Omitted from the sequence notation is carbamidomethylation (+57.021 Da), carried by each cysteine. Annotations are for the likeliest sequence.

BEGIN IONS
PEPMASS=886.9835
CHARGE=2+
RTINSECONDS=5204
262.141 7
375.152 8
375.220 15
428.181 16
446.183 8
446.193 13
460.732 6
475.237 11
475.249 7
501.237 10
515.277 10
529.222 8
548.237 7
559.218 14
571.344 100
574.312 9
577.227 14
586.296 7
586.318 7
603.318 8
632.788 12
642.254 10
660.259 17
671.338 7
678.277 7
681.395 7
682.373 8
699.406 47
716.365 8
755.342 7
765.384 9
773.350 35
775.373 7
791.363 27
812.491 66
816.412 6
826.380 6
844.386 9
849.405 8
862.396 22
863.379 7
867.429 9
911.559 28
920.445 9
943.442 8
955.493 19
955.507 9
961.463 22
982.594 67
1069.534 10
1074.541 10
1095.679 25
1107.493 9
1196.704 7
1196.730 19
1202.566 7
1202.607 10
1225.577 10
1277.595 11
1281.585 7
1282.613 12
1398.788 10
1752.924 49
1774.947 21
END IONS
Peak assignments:
262.141: y2 +DK
375.220: y3 +L
571.344: y5 +PV
699.406: y6 +Q
812.491: y7 +L
911.559: y8 +V
982.594: y9 +A
1095.679: y10 +L
1196.730: y11 +T
1398.788: y13 +AM
375.152: b4
446.183: b5 +A
577.227: b6 +M
678.277: b7 +T
791.363: b8 +L
862.396: b9 +A
961.463: b10 +V
1074.541: b11 +L
1202.607: b12 +Q
681.395: y6-H2O
682.373: y6-NH3
428.181: b5-H2O
559.218: b6-H2O
660.259: b7-H2O
773.350: b8-H2O
844.386: b9-H2O
943.442: b10-H2O
1282.613: b13-NH3
Candidate: STGEAMTLAVLQPVLDK 0.99
Mods: none | Elemental formula: C77H133N19O26S | Precursor error: +7.6 ppm | Share of listed intensity explained: 63% | Cleavages seen: 11 of 16 | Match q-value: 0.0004 | Protein match: Uncharacterized protein (A0A6M4B9K2) | Neutral mass: 1771.952 Da

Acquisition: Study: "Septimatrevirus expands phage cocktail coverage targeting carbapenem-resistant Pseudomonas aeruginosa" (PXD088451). Septimatrevirus and Pbunavirus phages were isolated and characterized for host range against carbapenem-resistant Pseudomonas aeruginosa, cytotoxicity and cocktail stability. Proteomics was used to characterize a purified phage preparation (virion proteins); a single run is deposited. Protease used: trypsin. Spectra were acquired on timsTOF HT.